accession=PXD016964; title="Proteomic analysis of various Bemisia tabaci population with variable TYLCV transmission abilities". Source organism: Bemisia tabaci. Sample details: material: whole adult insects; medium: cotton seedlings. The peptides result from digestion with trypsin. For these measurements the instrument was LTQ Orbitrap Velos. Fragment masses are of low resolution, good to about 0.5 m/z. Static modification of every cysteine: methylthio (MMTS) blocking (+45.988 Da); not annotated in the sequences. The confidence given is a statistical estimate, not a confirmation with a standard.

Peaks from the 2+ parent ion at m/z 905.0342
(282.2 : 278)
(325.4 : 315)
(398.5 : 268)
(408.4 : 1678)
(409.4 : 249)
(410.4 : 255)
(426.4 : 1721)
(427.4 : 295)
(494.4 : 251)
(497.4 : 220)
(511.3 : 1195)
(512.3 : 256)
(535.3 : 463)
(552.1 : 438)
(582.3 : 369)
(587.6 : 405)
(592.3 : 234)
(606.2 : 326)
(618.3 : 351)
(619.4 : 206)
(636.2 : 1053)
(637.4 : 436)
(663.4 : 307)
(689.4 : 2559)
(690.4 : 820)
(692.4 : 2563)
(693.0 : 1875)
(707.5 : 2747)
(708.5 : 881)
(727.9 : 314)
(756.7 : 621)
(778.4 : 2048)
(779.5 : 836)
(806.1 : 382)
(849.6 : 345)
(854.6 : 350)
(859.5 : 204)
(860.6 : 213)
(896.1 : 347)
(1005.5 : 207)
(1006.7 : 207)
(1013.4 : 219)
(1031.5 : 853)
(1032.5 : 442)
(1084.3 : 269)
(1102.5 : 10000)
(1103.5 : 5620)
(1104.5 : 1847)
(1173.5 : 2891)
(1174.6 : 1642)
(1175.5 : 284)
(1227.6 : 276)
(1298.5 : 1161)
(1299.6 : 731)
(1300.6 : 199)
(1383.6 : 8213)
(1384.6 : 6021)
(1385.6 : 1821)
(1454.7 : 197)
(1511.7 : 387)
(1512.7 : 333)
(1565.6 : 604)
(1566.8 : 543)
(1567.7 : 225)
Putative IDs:
1. TPVGAPIAPVGAPVAPVAPK, 0.99
Calculated monoisotopic mass: 1808.0560 Da | Protein match: Cuticle protein (BEMITA_LOCUS4224, A0A9P0CC31) | Position in protein: 124-143 | Protein's organism: Bemisia tabaci | Stretches of unproven order: P6-I7, V10-G11, P13-V14, P16-A18, P19-K20
What each peak is:
y12 1102.5
y15 1383.6
y15+i 1384.6
y12+i 1103.5
y13 1173.5
b8 707.5
y15²⁺ 692.4
b8-H2O 689.4
y8 778.4
b5 426.4
y13+i 1174.6
y5 511.3
b15 1298.5
b7 636.2
b8+i 708.5
b12 1031.5
y8+i 779.5
b8-H2O+i 690.4
b15+i 1299.6
b18 1565.6
b18+i 1566.8
b12+i 1032.5
b7+i 637.4
y17 1511.7
y18²⁺ 806.1
y6 582.3
b7-H2O 618.3
y19²⁺ 854.6
parent-H2O²⁺ 896.1
y9 849.6
y17+i 1512.7
y16²⁺ 727.9
y7-H2O 663.4
b5+i 427.4
b14 1227.6
y5+i 512.3
b12-H2O 1013.4
y11 1005.5
y16 1454.7